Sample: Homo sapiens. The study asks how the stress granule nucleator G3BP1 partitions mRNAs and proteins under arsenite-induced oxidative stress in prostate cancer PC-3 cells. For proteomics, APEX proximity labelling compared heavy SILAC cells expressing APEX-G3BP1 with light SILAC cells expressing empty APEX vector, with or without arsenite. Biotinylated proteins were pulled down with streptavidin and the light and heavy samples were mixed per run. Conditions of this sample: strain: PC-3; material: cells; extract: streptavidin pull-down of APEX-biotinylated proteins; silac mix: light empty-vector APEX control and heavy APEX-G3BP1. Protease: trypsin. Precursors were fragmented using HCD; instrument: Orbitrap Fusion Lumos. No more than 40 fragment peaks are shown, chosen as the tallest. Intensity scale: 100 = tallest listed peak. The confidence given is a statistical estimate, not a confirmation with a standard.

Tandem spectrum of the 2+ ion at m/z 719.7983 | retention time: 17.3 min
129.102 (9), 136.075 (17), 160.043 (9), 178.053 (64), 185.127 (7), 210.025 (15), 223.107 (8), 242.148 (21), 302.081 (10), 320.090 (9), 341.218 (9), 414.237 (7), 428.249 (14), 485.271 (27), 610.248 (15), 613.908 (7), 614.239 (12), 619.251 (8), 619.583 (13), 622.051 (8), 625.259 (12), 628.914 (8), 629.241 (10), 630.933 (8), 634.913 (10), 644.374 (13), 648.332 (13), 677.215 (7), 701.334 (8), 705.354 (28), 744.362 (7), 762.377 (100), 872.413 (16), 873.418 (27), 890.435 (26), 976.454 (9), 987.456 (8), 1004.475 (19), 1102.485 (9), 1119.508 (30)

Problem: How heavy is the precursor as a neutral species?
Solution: 1437.582 Da, calculated as (m/z − 1.00728) × 2.

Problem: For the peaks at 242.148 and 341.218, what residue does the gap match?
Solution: The spacing of 99.070 matches valine (V), whose residue mass is 99.068.

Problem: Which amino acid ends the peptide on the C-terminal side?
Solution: That is arginine (R).

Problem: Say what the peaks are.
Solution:
y1: 185.127
y2: 242.148
y3: 341.218
y4: 428.249
y5: 485.271
y6: 648.332
y7: 705.354
y8: 762.377
y9: 890.435
y10: 1004.475
y11: 1119.508
b3: 320.090
b6: 677.215
y8-H2O: 744.362
y9-NH3: 873.418
y10-NH3: 987.456
y11-NH3: 1102.485
y12-NH3++: 625.259
b3-H2O: 302.081
Y immonium: 136.075

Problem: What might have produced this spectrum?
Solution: DGM(+15.99)DNQGGYGSVGR(+10.01)
Probability correct: 0.99

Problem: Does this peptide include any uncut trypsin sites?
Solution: No.